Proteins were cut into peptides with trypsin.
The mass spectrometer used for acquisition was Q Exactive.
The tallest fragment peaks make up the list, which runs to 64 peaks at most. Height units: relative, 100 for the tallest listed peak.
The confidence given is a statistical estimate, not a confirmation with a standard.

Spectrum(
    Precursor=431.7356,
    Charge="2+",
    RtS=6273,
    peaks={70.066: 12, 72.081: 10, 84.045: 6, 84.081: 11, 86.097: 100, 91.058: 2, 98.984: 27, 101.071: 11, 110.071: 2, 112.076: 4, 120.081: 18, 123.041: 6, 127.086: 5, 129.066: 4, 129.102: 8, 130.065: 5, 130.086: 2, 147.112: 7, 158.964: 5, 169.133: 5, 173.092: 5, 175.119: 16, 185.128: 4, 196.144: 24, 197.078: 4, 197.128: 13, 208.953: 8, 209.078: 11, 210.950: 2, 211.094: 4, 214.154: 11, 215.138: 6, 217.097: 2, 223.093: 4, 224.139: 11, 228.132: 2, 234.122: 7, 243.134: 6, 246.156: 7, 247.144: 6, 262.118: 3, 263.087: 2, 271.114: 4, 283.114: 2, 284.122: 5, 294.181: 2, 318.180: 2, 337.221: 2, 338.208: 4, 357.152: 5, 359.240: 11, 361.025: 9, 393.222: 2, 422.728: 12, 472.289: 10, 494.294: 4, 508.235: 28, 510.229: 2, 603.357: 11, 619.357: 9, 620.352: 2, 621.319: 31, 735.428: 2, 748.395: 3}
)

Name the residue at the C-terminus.
Arginine (R).

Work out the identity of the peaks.
y1+ +R = 175.12, y2+ +A = 246.16, y3+ +L = 359.24, y4+ +C[Methylthio] = 508.24, y5+ +L = 621.32, b2-H2O+ = 224.14, b3-H2O+ = 337.22, b3-NH3+ = 338.21, a1+ = 101.07, a2+ = 214.15, precursor-H2O++ = 422.73, internal-LA = 185.13, internal-LC[Methylthio] = 263.09, immonium Q-NH3 = 84.05, immonium L/I = 86.10

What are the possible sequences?
1. QLLC[Methylthio]LAR [very strong]

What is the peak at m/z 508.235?
The ion observed at m/z 508.235 is y4+. It represents the last 4 residues (CLAR), charge 1+.

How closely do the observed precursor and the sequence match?
The error is +0.2 ppm relative to the theoretical m/z of 431.7355.

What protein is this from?
Bile pigment transporter 1 (BPT1, P14772), residues 1462 to 1468; number of other genes with the same peptide: 2.